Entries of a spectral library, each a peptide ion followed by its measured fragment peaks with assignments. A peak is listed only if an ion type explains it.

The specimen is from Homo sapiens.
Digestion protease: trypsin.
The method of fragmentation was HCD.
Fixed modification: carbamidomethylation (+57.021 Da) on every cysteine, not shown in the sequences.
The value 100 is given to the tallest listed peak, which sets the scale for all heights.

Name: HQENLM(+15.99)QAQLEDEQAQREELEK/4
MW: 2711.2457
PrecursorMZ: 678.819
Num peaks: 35
101.072 43 immonium Q
102.056 33 immonium E
110.072 70 immonium H
129.102 70 y1-H2O
130.086 38 y1-NH3
147.113 42 y1
200.103 24 int QA
215.139 18 int LE-CO
228.135 40 int NL
243.134 10 int LE
249.098 10 b2-NH3
258.145 25 y2-H2O
266.126 25 b2
276.102 14 int M(+15.99)Q
276.155 20 y2
311.651 13 b5++
385.169 28 b6++
509.211 60 b4
594.301 16 a5
605.273 13 b5-NH3
622.296 100 b5
630.316 14 y10++
687.828 16 y11++
705.331 11 b6-CH4SO
743.341 9 y12-H2O++
752.345 23 y12++
769.328 29 b6
803.434 16 y6
808.888 20 y13++
864.414 28 y14-NH3++
872.927 12 y14++
897.383 13 b7
908.442 10 y15++
963.964 12 y16-NH3++
1002.521 14 y8
Estimated confidence: 99%

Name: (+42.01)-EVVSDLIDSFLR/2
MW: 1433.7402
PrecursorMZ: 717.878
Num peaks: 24
102.055 18 immonium E
112.088 3 immonium R-NH3
120.081 17 immonium F
144.066 23 a1
158.093 3 y1-NH3
175.119 27 y1
187.109 2 int VS
207.113 16 int SF-CO
235.108 9 int SF
243.134 100 a2
253.118 20 b2-H2O
271.129 67 b2
271.175 3 y2-NH3
288.204 4 y2
316.150 3 int SDL
352.188 9 b3-H2O
370.198 8 b3
522.304 55 y4
637.331 21 y5
750.414 22 y6
863.500 33 y7
978.533 17 y8
1065.557 62 y9
1164.622 33 y10
Estimated confidence: 99%